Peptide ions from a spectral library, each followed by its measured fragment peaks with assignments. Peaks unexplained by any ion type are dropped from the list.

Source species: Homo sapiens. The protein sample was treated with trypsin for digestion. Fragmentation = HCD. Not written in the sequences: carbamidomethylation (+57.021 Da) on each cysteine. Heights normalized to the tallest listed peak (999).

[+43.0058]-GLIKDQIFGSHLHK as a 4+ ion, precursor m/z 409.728
825.432 (266) y7+, 678.366 (349) y6+, 660.353 (102) y6-H2O+, 655.357 (316) y11++, 591.301 (201) y10++, 485.270 (109) internal IKDQ,
474.931 (221) y12+++, 437.239 (134) y11+++, 413.220 (332) y7++, 404.215 (132) y7-H2O++, 395.202 (100) internal GSHL, 339.685 (129) y6++,
284.171 (224) y2+, 266.159 (132) y2-H2O+, 251.148 (105) internal HL, 244.092 (285) internal DQ, 214.118 (96) b2+, 147.112 (215) y1+,
130.086 (132) y1-NH3+, 129.102 (999) y1-H2O+, 120.080 (760) imm. F, 110.071 (344) imm. H, 101.035 (141) b1+
Confidence: confident, 99%

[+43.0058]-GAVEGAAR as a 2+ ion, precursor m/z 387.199
673.360 (41) y7+, 602.326 (214) y6+, 503.257 (999) y5+, 486.231 (42) y5-NH3+, 485.247 (145) y5-H2O+, 374.215 (673) y4+,
357.189 (39) y4-NH3+, 329.146 (26) internal EGAA, 317.193 (35) y3+, 300.167 (25) y3-NH3+, 271.140 (75) b3+, 258.109 (49) internal EGA,
246.156 (35) y2+, 243.145 (94) a3+, 229.130 (98) y2-NH3+, 229.118 (60) internal VE, 201.124 (103) internal VE-CO, 175.119 (333) y1+,
172.072 (270) b2+, 158.093 (94) y1-NH3+, 144.077 (70) a2+, 129.066 (36) internal GA, 112.087 (28) imm. R-NH3
Confidence: confident, 99%

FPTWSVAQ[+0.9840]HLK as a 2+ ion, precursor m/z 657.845
1168.621 (108) y10+ iso1, 1167.624 (94) y10+, 1070.562 (977) y9+, 969.514 (812) y8+, 783.435 (999) y7+, 696.403 (289) y6+,
597.335 (437) y5+, 584.311 (611) y10++, 575.304 (101) y10-H2O++, 535.783 (118) y9++, 528.251 (194) b9++, 527.284 (124) y9-H2O++ iso1,
526.779 (124) y9-H2O++, 526.297 (143) y4+, 397.254 (312) y3+, 385.185 (105) internal PTW, 367.175 (121) internal PTW-H2O, 346.175 (278) b3+,
328.164 (141) b3-H2O+, 288.133 (115) internal TW, 260.197 (191) y2+, 260.139 (188) internal TW-CO, 251.150 (171) internal HL, 245.128 (432) b2+,
217.133 (559) a2+, 199.107 (288) internal PT, 171.112 (200) internal VA, 159.092 (190) imm. W, 147.113 (161) y1+, 130.086 (92) y1-NH3+,
129.102 (139) y1-H2O+, 120.081 (360) imm. F, 110.072 (232) imm. H
Confidence: confident, 99%